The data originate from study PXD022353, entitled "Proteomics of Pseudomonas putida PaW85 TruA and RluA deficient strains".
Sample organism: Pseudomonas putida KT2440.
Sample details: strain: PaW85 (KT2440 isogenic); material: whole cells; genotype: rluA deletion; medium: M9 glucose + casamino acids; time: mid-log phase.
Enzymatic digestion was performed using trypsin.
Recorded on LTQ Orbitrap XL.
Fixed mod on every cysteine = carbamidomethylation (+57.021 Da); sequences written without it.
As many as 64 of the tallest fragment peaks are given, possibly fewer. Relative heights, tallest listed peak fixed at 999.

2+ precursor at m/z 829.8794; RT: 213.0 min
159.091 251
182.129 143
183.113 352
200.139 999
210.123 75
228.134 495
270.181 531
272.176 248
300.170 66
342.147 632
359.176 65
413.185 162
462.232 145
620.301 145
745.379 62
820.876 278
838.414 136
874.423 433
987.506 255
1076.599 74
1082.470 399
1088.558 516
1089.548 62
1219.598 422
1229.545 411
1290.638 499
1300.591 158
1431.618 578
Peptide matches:
  QVMAFDEFASAWEK [near certain, 99%]
PTMs: none
Monoisotopic mass: 1657.7446 Da
Mass error: -0.2 ppm
Matched intensity: 57%
Backbone bonds with an ion: 7 of 13
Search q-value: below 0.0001
Neutral mass: 1657.744 Da
Residues whose order the peaks leave open: Q1-V2, D6-E7, F8-A9, S10-A11, W12-K14
Interpreted peaks:
  200.139 a2+
  342.147 b3-NH3+
  1431.618 y12+
  228.134 b2+
  1229.545 y10+
  1082.470 y9+
  820.876 prec-H2O++
  159.091 immonium W
  413.185 b4-NH3+
  1300.591 y11+
  462.232 y3+
  620.301 y5+
  838.414 y7+
  210.123 b2-H2O+
  359.176 b3+